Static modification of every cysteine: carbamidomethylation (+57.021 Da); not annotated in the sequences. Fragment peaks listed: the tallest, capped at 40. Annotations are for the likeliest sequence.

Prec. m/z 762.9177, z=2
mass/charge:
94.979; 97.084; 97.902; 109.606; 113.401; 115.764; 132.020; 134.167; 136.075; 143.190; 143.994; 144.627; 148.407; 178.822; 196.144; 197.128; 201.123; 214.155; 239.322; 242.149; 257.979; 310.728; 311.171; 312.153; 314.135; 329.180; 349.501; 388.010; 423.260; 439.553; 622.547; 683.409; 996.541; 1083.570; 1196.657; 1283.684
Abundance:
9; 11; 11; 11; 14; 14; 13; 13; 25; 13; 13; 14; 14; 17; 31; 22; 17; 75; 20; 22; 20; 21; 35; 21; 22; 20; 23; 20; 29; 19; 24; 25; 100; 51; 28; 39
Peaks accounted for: 423.260 y3 +LYK; 683.409 y5 +FL; 996.541 y8 +PTD; 1083.570 y9 +S; 1196.657 y10 +L; 1283.684 y11 +S; 242.149 b2 +QL; 329.180 b3 +S; 311.171 b3-H2O; 312.153 b3-NH3; 214.155 a2; 201.123 int. LS; 314.135 int. PTD; 136.075 Imm-Y
Candidate peptides:
1. QLSLSPTDFLLYK (99%)
Mods: none; Formula: C72H113N15O21; Error: -1.8 ppm; Share of listed intensity explained: 58%; Bond coverage: 6 of 12; Order taken from the database: Q1-L2, P6-D8, F9-L10, L11-K13

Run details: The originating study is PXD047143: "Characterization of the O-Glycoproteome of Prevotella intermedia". The biological source of the sample is Prevotella intermedia ATCC 25611 = DSM 20706. Recorded for this sample: strain: ATCC 25611. The sample was digested using trypsin. MS used: Orbitrap Fusion Lumos.